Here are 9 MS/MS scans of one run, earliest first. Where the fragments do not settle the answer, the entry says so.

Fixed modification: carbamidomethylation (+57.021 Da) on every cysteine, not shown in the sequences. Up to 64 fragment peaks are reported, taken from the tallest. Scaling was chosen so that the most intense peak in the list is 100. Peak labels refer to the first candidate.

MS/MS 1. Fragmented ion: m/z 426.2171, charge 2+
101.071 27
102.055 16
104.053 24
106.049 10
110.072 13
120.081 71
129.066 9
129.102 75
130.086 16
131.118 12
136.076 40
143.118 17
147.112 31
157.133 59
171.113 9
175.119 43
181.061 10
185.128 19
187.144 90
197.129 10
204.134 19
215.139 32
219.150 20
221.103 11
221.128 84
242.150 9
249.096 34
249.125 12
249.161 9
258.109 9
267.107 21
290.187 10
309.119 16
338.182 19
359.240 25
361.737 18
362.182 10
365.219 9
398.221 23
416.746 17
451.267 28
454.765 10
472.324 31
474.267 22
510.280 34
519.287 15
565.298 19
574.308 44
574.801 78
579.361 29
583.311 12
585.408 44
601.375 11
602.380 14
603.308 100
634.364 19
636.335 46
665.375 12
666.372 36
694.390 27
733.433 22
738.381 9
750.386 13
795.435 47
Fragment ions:
175.119  y1
359.240  y3
474.267  y4
603.308  y5
750.386  y6
249.125  b2
221.128  a2
102.055  Imm-E
120.081  Imm-F
Proposed peptide: TFEDAIR (secure)
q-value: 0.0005; Taxon: Bacteroides intestinalis
Apparently also in the isolation window: IQELTDKIYR (3+), giving b2 242.150, y2 338.182, y3 451.267, y4 579.361, y5 694.390, y6 795.435

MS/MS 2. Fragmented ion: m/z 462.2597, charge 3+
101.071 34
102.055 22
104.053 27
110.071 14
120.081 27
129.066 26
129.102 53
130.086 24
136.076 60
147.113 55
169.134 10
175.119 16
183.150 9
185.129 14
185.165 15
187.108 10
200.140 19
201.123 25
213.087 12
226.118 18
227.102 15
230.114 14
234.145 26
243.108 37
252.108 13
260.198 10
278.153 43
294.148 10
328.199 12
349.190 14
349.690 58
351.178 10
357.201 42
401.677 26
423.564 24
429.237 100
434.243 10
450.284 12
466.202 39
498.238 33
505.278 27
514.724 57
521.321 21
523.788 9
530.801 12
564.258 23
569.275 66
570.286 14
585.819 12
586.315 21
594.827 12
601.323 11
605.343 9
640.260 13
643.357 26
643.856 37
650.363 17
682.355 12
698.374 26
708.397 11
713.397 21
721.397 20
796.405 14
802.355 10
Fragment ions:
147.113  y1
530.801  y9 2+
594.827  y10 2+
643.357  y11 2+
429.237  y11 3+
129.102  y1-H2O
130.086  y1-NH3
585.819  y10-H2O 2+
586.315  y10-NH3 2+
721.397  b7-H2O
169.134  a2
101.071  Imm-Q
102.055  Imm-E
643.856  y11 2+ M+1
Proposed peptide: VPQATELEKLEK (probable)
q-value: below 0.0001; Taxon: Bacteroides intestinalis

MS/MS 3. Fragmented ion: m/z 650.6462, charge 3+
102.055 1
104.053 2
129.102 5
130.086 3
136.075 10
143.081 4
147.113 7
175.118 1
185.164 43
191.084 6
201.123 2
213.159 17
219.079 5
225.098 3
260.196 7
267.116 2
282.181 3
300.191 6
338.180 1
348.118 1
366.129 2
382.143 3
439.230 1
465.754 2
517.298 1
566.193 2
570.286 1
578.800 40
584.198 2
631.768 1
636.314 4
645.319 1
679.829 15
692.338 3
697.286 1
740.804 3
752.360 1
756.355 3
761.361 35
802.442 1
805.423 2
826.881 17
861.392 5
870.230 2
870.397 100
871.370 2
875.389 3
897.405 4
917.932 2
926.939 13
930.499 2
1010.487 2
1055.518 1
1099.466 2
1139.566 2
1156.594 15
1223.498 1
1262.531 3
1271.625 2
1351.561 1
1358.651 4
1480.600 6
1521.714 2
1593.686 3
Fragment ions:
175.118  y1
692.338  y5
805.423  y6
1055.518  y8
756.355  y12 2+
225.098  b2
338.180  b3
439.230  b4
102.055  Imm-E
104.053  Imm-M
136.075  Imm-Y
Proposed peptide: SHLTPETESYIEEMKR (probable)
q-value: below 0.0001; Taxon: Bacteroides intestinalis
Apparently also in the isolation window: VLSMYSDPEQREQEIK (3+), giving y1 147.113, b2 213.159, y2 260.196, b3 300.191, y4 517.298, y6 802.442, y7 930.499, y9 1156.594, y10 1271.625, y11 1358.651, y12 1521.714

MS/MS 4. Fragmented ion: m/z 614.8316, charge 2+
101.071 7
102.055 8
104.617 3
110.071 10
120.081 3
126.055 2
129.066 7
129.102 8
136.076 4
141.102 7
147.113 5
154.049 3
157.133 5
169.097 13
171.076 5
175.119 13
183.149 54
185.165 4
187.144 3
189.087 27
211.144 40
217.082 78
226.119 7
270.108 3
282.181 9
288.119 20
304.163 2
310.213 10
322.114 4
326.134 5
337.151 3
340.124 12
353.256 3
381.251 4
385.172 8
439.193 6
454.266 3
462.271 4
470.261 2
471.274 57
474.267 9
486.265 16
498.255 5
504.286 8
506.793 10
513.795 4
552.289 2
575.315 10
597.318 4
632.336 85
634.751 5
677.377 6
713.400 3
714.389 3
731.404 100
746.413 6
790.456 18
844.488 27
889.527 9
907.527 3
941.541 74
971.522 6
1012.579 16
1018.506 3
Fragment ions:
175.119  y1
304.163  y2
474.267  y4
575.315  y5
632.336  y6
731.404  y7
844.488  y8
941.541  y9
471.274  y9 2+
1012.579  y10
506.793  y10 2+
217.082  b2
288.119  b3
385.172  b4
498.255  b5
597.318  b6
713.400  y7-H2O
462.271  y9-H2O 2+
270.108  b3-H2O
189.087  a2
470.261  a5
141.102  int(AP-CO)
169.097  int(AP)
183.149  int(PI-CO)
211.144  int(PI)
282.181  int(API)
310.213  int(PIV)
381.251  int(APIV)
102.055  Imm-E
Proposed peptide: SEAPIVGTGIER (secure)
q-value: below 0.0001

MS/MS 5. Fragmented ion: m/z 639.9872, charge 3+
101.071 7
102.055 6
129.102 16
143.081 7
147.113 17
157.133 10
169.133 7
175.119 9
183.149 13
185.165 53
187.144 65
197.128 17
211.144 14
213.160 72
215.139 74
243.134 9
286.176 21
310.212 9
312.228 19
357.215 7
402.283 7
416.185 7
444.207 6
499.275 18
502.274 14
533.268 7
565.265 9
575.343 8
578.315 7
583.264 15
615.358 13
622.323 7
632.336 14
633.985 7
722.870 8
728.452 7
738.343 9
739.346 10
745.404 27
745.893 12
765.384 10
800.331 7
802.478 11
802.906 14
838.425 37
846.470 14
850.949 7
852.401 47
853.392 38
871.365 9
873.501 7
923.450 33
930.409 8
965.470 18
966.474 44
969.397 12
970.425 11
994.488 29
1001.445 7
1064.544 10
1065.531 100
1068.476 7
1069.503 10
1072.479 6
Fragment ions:
147.113  y1
402.283  y3
632.336  y5
846.470  y7
850.949  y16 2+
930.409  b9
1001.445  b10
1072.479  b11
129.102  y1-H2O
633.985  p-H2O 3+
102.055  Imm-E
Proposed peptide: GCDAAREVAAATLDDVRK (probable)
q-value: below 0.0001
Apparently also in the isolation window: TLAAASSLGMTEK (2+), giving b2 215.139, b3 286.176, b4 357.215, y5 565.265, y7 765.384, y9 923.450, y10 994.488

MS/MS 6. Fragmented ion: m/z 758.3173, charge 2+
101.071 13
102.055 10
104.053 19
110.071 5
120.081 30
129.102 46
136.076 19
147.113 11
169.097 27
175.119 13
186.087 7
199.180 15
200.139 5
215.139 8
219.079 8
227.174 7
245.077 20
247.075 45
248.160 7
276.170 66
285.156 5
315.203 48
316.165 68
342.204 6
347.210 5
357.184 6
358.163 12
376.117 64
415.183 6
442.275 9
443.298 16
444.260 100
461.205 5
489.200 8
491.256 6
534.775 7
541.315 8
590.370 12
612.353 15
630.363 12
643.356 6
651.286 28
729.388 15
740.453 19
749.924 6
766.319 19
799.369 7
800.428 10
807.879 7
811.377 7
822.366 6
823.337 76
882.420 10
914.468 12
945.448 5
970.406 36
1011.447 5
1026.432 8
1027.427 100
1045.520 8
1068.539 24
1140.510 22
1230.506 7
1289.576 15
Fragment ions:
147.113  y1
1027.427  y8
1140.510  y9
247.075  b2
376.117  b3
489.200  b4
129.102  y1-H2O
219.079  a2
461.205  a4
358.163  int(DEL)
101.071  Imm-Q
102.055  Imm-E
104.053  Imm-M
Proposed peptide: MDELLTCSCQMK (favoured); else MDELGFGNCTNTR at M+1 (outside chance)
The fragments do not clearly separate these candidates.

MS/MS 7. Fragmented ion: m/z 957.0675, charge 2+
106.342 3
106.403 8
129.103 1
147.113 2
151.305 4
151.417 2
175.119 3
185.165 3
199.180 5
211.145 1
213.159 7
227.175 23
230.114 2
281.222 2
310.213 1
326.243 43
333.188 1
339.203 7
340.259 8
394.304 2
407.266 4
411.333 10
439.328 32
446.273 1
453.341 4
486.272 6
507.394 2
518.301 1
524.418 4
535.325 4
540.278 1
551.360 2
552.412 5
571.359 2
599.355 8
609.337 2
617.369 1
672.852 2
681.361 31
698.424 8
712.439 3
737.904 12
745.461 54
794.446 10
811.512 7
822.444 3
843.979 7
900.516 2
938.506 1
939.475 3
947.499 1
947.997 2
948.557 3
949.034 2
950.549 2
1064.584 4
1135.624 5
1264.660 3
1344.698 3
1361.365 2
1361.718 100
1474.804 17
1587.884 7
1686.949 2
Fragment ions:
175.119  y1
333.188  y3
446.273  y4
609.337  y5
822.444  y7
950.549  y8
1064.584  y9
1135.624  y10
1264.660  y11
1361.718  y12
681.361  y12 2+
1474.804  y13
737.904  y13 2+
1587.884  y14
794.446  y14 2+
1686.949  y15
843.979  y15 2+
900.516  y16 2+
227.175  b2
326.243  b3
439.328  b4
552.412  b5
1344.698  y12-NH3
672.852  y12-NH3 2+
199.180  a2
411.333  a4
524.418  a5
948.557  p-NH3 2+
185.165  int(LV-CO)
211.145  int(LP)
213.159  int(LV)
540.278  int(PEANK)
Proposed peptide: LLVILPEANKNVYLSAR (secure)
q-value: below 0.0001

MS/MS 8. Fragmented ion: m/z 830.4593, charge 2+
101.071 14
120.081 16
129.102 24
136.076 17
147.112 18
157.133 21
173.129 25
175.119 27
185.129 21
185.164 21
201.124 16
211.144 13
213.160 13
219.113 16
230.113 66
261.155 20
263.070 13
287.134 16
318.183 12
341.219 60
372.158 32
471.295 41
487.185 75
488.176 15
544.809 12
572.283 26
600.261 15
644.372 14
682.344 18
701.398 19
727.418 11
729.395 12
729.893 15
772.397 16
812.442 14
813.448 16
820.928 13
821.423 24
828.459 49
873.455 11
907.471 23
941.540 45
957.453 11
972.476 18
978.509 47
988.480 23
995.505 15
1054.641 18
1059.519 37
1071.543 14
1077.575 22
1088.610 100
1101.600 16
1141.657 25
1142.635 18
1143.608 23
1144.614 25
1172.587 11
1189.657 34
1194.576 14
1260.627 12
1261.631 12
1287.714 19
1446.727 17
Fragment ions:
147.112  y1
261.155  y3
471.295  y5
727.418  y7
828.459  y8
941.540  y9
1054.641  y10
1141.657  y11
701.398  y13 2+
729.893  y14 2+
201.124  b2
129.102  y1-H2O
1287.714  y12-NH3
813.448  b8-H2O
173.129  a2
101.071  Imm-Q
136.076  Imm-Y
Proposed peptide: SIGPYSLITQQPLGGK at M+1 (probable)

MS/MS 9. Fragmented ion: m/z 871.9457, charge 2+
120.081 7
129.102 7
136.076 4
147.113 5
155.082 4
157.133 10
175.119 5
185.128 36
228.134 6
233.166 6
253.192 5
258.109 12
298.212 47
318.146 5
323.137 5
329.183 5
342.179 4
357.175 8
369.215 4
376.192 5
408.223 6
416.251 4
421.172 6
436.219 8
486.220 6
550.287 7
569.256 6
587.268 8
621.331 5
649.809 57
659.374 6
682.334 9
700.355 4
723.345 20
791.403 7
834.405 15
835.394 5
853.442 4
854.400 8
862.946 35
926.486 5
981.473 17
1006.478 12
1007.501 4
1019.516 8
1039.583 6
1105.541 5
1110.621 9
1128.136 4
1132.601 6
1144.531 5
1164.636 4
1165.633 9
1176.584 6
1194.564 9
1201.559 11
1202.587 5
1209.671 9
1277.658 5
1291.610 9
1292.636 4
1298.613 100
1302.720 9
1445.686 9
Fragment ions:
175.119  y1
376.192  y3
834.405  y8
981.473  y9
1144.531  y10
1201.559  y11
1298.613  y12
649.809  y12 2+
1445.686  y13
723.345  y13 2+
185.128  b2
298.212  b3
157.133  a2
862.946  p-H2O 2+
155.082  int(PG)
318.146  int(PGY)
120.081  Imm-F
136.076  Imm-Y
Proposed peptide: AILFPGYFGNSTVNSR (secure)
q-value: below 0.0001

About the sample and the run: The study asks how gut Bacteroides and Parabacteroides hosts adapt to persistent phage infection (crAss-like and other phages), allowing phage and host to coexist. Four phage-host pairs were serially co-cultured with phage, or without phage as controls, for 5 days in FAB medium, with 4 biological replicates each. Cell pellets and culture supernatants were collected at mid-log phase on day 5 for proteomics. Proteins were cut into peptides with trypsin. MS instrument: Orbitrap Exploris 480 | fragmentation: HCD.